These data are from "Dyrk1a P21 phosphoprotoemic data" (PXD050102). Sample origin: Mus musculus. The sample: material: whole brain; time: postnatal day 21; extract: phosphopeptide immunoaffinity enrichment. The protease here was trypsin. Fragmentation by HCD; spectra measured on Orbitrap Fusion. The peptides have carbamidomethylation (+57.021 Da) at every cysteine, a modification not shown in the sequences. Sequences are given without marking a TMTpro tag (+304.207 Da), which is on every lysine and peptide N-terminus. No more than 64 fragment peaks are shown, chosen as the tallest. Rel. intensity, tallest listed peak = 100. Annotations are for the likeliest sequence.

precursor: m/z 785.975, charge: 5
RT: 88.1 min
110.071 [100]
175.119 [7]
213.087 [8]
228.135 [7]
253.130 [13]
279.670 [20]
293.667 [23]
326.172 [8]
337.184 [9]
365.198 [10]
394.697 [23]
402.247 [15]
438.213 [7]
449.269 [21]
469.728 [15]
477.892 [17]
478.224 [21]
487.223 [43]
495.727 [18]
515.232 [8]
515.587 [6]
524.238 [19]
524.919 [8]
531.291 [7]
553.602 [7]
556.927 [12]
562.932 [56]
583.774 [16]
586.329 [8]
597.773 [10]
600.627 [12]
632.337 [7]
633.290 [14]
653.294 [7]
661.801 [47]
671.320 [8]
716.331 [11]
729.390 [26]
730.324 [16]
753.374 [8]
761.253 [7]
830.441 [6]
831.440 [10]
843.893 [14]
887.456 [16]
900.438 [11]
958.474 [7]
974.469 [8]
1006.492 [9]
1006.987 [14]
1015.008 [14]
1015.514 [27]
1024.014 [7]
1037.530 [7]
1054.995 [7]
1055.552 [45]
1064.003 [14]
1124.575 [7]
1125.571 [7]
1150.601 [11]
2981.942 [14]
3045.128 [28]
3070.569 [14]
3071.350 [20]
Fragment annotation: {"imm. H": 110.071, "y(1)": 175.119, "int PD": 213.087, "int IN": 228.135, "b(3)^2": 293.667, "int LPD": 326.172, "b(4)^2": 337.184, "y(7)^2": 365.198, "b(5)^2": 394.697, "y(4)": 402.247, "b(6)^2": 438.213, "b(2)": 449.269, "b(12)^3": 487.223, "b(7)^2": 495.727, "b(8)-18^2": 515.232, "b(8)^2": 524.238, "b(13)^3": 524.919, "y(5)": 531.291, "b(14)^3": 562.932, "b(3)": 586.329, "b(9)^2": 597.773, "b(15)^3": 600.627, "y(6)": 632.337, "b(10)^2": 633.290, "b(11)-17^2": 653.294, "b(11)^2": 661.801, "b(17)^3": 671.320, "y(7)": 729.390, "y(8)": 830.441, "b(14)^2": 843.893, "y(9)": 887.456, "b(15)^2": 900.438, "y(20)-98^2": 1015.008, "y(20)-98^2 13C": 1015.514, "y(11)-18": 1037.530, "y(20)-18^2": 1054.995, "y(11)": 1055.552, "y(20)^2": 1064.003, "y(12)-18": 1124.575, "y(12)-18 13C": 1125.571}
Suggested sequence: SGHSDSN[Deamidated]GFAGHINLPDLVQQS[Phospho]HSPAGTPTEGLGR
Estimated confidence: probable
Mods: deamidation on N7 and phosphorylation on S22 | Molecular formula: C157[13C]7H255N48[15N]2O60P | Explained intensity: 70% | Protein's organism: Mus musculus | Precursor neutral mass: 3924.839 Da | Order not shown by the fragments: S1-G2, P16-D17, L18-S24, P25-A26, G32-G34